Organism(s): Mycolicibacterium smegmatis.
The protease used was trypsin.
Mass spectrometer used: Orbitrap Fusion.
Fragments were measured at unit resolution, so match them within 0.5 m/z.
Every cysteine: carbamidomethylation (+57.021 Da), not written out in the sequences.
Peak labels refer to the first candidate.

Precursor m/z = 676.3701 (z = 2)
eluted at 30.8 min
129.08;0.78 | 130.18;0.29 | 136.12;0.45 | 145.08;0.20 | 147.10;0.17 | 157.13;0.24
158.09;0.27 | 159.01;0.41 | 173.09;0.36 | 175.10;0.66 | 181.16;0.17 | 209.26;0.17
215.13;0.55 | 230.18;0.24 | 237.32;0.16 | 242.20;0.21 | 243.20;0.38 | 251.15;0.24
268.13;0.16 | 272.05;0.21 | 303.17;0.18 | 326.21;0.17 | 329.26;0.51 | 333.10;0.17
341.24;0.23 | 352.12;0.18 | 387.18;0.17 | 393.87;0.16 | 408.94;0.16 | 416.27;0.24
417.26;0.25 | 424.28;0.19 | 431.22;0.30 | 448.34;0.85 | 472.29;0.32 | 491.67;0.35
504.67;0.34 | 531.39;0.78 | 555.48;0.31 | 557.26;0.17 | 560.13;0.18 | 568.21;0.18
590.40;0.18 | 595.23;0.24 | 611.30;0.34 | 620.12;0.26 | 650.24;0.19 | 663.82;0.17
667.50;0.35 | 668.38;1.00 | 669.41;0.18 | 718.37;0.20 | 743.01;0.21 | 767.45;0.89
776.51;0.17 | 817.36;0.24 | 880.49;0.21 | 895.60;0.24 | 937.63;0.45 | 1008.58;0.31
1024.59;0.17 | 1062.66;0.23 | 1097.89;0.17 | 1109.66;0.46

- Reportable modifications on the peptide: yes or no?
  Modifications to report: none.

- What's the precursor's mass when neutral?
  First m/z − 1.00728, then × 2: 1350.726 Da.

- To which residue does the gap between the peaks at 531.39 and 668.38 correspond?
  Subtraction gives 136.99, which matches the residue mass of histidine (H) (137.06).

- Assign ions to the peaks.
  175.10  y1
329.26  y3
531.39  y5
668.38  y6
767.45  y7
880.49  y8
937.63  y9
1008.58  y10
1109.66  y11
555.48  y11^2
620.12  y12^2
243.20  b2
472.29  b5
157.13  y1-18
158.09  y1-17
326.21  b3-18
215.13  a2
387.18  a4
667.50  precursor-18^2
669.41  y6+i

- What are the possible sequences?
  LETAGLVHTTPGR 0.99